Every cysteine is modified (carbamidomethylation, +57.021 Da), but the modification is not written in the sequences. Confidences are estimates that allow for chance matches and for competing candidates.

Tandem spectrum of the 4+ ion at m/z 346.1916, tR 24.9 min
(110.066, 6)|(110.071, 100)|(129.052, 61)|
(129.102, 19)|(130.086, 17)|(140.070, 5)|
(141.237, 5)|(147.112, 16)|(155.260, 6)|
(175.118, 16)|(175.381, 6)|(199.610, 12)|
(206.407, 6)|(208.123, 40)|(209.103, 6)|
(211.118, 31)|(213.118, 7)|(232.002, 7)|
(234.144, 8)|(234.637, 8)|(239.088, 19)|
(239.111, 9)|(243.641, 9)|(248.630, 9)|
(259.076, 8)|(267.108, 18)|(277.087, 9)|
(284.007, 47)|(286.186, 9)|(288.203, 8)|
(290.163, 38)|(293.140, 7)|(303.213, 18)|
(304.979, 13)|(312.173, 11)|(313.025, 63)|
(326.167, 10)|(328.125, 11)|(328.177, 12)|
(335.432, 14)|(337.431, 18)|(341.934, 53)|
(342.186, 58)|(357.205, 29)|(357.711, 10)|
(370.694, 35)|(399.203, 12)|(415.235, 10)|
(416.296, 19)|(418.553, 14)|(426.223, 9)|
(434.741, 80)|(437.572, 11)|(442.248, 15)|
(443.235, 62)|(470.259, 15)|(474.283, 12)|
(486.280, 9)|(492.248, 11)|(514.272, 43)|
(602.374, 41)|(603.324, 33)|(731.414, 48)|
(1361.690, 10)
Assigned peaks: y1 at 147.112; y2 at 303.213; y3 at 416.296; y4 at 602.374; y5 at 731.414; y6 2+ at 434.741; y6 3+ at 290.163; y7 2+ at 470.259; y10 3+ at 437.572; b3 at 342.186; b4 at 443.235; b5 at 514.272; b6 2+ at 326.167; y1-H2O at 129.102; y1-NH3 at 130.086; y2-NH3 at 286.186; y5-H2O 2+ at 357.205; y6-NH3 2+ at 426.223; b2-NH3 at 211.118; b4-H2O 2+ at 213.118; prec-NH3 4+ at 341.934; AH internal at 209.103; HE-CO internal at 239.111; HE internal at 267.108; immonium H at 110.071
Hits: {"ARNTAHEWIRK": "almost certain"}
Molecular formula: C60H96N22O16
Explained intensity: 56%
Species: Homo sapiens
Order not shown by the fragments: R2-N3

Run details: Organism of origin: Homo sapiens. The sample was digested using trypsin. Fragmentation: HCD.